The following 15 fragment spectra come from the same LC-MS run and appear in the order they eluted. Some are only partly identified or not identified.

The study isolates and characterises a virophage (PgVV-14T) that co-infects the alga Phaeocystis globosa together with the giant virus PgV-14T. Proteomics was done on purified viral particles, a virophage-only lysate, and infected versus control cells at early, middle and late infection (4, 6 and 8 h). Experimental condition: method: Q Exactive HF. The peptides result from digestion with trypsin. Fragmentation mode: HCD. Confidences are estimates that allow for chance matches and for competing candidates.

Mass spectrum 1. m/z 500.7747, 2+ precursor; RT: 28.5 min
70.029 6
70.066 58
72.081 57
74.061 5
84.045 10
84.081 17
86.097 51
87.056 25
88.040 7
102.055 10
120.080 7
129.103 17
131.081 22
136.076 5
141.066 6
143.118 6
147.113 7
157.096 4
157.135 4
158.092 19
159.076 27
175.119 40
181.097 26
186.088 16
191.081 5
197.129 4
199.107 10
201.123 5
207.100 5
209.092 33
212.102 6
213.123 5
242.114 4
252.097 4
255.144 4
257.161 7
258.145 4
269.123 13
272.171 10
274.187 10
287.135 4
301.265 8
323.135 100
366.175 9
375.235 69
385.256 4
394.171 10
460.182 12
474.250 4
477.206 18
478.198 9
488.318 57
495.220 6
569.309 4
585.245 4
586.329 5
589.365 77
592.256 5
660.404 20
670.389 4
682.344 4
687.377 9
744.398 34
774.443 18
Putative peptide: EPNATITVR, 0.99
Backbone bonds with an ion: 7 of 8
Peaks accounted for:
- 175.12: y1
- 274.19: y2
- 375.24: y3
- 488.32: y4
- 589.37: y5
- 660.40: y6
- 774.44: y7
- 158.09: y1-NH3
- 257.16: y2-NH3
- 209.09: b2-H2O
- 323.14: b3-H2O
- 394.17: b4-H2O
- 495.22: b5-H2O
- 102.06: a1
- 199.11: a2
- 186.09: internal NA
- 201.12: internal TV
- 212.10: internal PN
- 269.12: internal NAT-H2O
- 287.14: internal NAT
- 70.07: imm P
- 72.08: imm V
- 74.06: imm T
- 84.05: imm E-H2O
- 86.10: imm L/I
- 87.06: imm N
Likely interfering peptide: SAVGTNSLPR/2 at m/z 501.27, with b2 159.08, b3 258.15, y2 272.17, y3 385.26, y5 586.33, y6 687.38, y7 744.40

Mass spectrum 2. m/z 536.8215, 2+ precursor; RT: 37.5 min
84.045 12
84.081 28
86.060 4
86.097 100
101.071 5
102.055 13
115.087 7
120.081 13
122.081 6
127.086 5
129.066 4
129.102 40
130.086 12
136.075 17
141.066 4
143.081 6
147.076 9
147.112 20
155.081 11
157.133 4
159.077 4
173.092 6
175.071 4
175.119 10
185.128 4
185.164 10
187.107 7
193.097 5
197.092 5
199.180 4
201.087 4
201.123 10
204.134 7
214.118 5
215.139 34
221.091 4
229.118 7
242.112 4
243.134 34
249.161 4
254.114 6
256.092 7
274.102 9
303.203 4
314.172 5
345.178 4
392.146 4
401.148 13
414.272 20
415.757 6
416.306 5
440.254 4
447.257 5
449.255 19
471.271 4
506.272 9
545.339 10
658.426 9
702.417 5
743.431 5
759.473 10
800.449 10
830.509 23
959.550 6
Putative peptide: IEATIELRK, 0.95
Backbone bonds with an ion: 6 of 8
Peaks accounted for:
- 147.11: y1
- 545.34: y4
- 658.43: y5
- 759.47: y6
- 830.51: y7
- 415.76: y7++
- 959.55: y8
- 243.13: b2
- 314.17: b3
- 129.10: y1-H2O
- 130.09: y1-NH3
- 471.27: y8-H2O++
- 215.14: a2
- 84.05: imm E-H2O
- 84.08: imm K-NH3
- 86.10: imm L/I
- 102.06: imm E

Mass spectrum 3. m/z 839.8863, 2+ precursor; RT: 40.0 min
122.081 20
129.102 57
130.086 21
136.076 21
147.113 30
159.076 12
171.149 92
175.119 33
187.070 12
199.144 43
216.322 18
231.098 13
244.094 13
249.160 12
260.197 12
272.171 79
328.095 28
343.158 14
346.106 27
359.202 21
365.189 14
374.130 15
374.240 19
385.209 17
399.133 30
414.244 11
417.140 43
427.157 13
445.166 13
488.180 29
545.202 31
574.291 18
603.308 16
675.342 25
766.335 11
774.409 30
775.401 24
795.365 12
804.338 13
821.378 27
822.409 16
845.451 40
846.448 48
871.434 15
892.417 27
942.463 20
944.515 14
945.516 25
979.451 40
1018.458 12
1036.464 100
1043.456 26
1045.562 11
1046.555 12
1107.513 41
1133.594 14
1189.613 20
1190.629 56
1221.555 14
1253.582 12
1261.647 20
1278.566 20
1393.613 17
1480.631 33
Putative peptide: no confident match

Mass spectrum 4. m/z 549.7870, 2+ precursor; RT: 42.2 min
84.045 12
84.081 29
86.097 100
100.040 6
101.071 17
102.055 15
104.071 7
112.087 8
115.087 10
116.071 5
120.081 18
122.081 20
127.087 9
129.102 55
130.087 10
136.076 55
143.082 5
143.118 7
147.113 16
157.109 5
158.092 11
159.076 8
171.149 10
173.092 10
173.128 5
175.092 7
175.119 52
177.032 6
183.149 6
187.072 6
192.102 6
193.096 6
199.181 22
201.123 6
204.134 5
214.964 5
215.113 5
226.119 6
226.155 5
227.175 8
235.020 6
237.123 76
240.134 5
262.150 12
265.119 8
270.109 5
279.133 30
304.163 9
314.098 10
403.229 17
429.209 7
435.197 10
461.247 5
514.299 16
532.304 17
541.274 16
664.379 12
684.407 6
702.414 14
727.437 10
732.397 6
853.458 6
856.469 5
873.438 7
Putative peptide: unidentified

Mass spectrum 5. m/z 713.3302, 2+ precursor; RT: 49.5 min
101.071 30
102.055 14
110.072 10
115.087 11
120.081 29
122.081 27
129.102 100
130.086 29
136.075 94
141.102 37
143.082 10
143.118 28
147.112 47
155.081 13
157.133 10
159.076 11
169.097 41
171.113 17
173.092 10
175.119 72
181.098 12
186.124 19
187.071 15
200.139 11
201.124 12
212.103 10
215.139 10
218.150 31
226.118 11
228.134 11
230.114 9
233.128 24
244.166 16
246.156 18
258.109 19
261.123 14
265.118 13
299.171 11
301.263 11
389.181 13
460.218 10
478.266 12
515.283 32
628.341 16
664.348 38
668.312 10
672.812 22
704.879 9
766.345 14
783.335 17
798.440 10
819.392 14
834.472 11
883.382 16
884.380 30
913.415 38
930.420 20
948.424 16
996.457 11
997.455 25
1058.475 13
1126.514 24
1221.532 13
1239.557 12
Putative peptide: none found

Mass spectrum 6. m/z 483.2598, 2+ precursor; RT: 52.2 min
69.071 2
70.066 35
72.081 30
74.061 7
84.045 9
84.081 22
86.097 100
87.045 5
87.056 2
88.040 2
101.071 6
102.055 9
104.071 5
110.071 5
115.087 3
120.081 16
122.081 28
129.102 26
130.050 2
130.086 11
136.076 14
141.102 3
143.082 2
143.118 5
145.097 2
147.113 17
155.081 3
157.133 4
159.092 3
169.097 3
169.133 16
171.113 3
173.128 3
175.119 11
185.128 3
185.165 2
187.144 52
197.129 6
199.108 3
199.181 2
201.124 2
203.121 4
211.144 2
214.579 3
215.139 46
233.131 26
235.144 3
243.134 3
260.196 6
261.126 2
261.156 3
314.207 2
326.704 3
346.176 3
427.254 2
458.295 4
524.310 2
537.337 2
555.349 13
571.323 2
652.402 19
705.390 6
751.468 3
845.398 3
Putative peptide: no confident match

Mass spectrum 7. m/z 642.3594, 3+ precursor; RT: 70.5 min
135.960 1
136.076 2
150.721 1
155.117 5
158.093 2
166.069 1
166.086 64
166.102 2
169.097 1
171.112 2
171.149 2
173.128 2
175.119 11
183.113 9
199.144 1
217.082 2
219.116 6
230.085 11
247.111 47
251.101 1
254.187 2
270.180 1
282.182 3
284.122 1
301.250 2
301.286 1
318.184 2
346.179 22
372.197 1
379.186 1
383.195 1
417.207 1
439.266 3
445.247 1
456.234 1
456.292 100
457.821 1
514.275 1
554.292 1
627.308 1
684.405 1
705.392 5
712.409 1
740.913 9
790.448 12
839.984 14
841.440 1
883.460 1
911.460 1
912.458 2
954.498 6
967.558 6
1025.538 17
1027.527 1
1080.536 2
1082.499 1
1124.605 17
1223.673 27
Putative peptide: VM(+15.99)VVAATNRPSVIDPALR, 0.90
Backbone bonds with an ion: 8 of 17
Peaks accounted for:
- 175.12: y1
- 456.29: y4
- 684.41: y6
- 967.56: y9
- 705.39: y13++
- 740.91: y14++
- 790.45: y15++
- 839.98: y16++
- 247.11: b2
- 346.18: b3
- 445.25: b4
- 158.09: y1-NH3
- 439.27: y4-NH3
- 554.29: y5-NH3
- 183.11: b2-CH4SO
- 282.18: b3-CH4SO
- 219.12: a2
- 318.18: a3
- 169.10: internal PA
- 171.11: internal VA
- 171.15: internal VV-CO
- 199.14: internal VV
- 270.18: internal VVA
- 284.12: internal DPA
- 372.20: internal TNR

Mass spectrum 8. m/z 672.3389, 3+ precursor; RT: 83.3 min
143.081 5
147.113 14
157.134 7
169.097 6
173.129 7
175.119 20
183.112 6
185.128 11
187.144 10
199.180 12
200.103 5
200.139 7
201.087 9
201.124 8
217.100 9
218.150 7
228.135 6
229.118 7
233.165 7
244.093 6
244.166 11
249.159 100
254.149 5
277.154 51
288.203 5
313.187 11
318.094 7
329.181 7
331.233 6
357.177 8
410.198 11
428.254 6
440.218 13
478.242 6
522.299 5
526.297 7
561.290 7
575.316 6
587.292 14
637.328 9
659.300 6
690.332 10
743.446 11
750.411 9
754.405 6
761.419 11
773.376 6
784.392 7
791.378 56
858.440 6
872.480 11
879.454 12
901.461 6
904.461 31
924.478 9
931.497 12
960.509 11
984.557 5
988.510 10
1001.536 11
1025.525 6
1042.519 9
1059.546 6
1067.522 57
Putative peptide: not identified

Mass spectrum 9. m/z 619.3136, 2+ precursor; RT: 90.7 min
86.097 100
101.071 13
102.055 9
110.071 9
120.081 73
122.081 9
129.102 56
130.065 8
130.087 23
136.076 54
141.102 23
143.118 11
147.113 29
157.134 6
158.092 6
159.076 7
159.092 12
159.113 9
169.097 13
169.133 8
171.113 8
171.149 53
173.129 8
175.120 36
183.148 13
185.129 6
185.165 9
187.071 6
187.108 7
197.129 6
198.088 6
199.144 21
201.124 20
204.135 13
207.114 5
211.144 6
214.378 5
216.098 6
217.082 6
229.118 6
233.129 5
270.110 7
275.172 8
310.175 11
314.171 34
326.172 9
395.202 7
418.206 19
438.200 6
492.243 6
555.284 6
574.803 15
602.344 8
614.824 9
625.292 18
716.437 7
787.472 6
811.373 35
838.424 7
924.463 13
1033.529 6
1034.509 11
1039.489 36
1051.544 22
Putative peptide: VVDIWTEYGR, 0.90
Backbone bonds with an ion: 6 of 9
Peaks accounted for:
- 175.12: y1
- 395.20: y3
- 625.29: y5
- 811.37: y6
- 924.46: y7
- 1039.49: y8
- 199.14: b2
- 314.17: b3
- 158.09: y1-NH3
- 171.15: a2
- 201.12: internal DI-CO
- 229.12: internal DI
- 86.10: imm L/I
- 102.06: imm E
- 136.08: imm Y
- 159.09: imm W

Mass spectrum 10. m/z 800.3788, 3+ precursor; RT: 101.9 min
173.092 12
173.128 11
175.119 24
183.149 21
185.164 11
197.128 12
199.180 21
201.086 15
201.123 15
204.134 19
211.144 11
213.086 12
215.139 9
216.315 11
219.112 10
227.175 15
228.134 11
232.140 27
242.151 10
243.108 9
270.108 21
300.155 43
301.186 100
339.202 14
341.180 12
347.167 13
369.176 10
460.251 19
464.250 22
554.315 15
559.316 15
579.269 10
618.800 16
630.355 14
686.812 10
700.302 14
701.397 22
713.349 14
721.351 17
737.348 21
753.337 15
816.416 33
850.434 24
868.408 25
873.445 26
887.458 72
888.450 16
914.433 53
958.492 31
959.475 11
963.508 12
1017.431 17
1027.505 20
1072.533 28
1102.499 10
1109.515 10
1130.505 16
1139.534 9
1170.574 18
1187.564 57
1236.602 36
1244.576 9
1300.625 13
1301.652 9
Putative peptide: unassigned

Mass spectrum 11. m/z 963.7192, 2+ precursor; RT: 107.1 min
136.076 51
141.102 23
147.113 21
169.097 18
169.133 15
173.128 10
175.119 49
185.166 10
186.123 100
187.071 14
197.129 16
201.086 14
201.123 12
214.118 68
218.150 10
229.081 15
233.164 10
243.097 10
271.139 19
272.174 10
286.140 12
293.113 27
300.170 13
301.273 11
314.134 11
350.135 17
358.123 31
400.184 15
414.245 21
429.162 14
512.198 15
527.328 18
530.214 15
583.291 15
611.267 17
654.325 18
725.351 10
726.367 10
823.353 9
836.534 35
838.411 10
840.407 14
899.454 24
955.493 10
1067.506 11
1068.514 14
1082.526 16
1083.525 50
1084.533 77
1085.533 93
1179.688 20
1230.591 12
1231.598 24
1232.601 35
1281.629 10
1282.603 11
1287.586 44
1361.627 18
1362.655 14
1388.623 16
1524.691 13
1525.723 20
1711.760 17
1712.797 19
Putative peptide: unassigned

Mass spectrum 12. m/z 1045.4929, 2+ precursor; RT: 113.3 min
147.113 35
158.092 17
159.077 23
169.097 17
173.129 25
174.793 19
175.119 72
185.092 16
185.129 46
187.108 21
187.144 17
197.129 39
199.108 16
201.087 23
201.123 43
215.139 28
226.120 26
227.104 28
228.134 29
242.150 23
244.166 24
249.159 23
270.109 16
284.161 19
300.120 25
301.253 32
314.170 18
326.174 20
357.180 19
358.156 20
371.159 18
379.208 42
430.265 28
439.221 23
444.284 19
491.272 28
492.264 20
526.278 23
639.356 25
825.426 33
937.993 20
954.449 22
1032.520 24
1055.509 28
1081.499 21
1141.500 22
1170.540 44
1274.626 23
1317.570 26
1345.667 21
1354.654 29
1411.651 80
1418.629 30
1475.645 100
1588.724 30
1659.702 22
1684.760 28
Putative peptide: LAESTLGTM(+15.99)DTEGELFGFR, 0.99
Backbone bonds with an ion: 13 of 18
Peaks accounted for:
- 175.12: y1
- 379.21: y3
- 526.28: y4
- 639.36: y5
- 825.43: y7
- 1055.51: y9
- 1170.54: y10
- 1317.57: y11
- 1418.63: y12
- 1475.65: y13
- 1588.72: y14
- 185.13: b2
- 314.17: b3
- 158.09: y1-NH3
- 1411.65: y13-CH4SO

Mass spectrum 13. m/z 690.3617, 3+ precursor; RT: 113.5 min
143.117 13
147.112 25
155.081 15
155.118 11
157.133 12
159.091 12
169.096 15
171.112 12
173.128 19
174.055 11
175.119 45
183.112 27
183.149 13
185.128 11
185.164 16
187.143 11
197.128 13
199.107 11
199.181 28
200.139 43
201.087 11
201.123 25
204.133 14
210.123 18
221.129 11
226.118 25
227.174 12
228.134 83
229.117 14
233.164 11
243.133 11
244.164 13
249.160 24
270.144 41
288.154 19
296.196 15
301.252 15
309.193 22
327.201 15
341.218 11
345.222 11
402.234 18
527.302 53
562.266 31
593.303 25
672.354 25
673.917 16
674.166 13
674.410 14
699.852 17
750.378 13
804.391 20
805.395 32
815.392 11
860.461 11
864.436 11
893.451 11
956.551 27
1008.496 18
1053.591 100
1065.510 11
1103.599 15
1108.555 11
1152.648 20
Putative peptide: unknown

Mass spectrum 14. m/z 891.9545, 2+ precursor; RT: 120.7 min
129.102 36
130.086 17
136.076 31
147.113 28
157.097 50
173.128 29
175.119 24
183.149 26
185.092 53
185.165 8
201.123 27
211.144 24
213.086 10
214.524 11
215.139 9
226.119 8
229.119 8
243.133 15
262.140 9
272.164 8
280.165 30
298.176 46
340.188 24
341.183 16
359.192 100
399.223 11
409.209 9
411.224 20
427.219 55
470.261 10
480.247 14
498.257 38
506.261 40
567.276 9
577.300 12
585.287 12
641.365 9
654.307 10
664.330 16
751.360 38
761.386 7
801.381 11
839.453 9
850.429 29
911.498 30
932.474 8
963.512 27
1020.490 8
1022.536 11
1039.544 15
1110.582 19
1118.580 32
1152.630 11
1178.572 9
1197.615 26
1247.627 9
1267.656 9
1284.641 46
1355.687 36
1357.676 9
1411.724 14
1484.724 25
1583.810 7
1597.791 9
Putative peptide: no confident match
A peptide near this m/z would explain some peaks: SPLEASSFIVSSAFPDK/2 at m/z 891.45, with y1 147.11, b2 185.09, y2 262.14, b3 298.18, y3 359.19, b4 427.22, b5 498.26, y4 506.26, y5 577.30, b6 585.29, y6 664.33, y7 751.36, y8 850.43, b9 932.47, y9 963.51, y10 1110.58, b11 1118.58, y11 1197.62, y12 1284.64, y13 1355.69, y14 1484.72

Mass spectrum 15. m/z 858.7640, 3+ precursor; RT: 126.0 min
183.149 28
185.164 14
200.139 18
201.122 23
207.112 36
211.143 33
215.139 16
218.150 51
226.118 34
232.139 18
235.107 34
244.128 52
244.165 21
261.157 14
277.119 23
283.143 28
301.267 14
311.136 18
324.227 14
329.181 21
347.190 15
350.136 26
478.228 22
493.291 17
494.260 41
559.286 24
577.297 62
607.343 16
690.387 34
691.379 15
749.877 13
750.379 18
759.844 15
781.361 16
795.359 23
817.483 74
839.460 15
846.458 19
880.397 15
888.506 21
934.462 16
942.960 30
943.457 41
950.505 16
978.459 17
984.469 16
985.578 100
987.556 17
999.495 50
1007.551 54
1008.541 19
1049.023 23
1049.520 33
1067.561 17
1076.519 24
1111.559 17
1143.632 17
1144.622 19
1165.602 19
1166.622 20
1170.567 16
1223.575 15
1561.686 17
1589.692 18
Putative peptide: unknown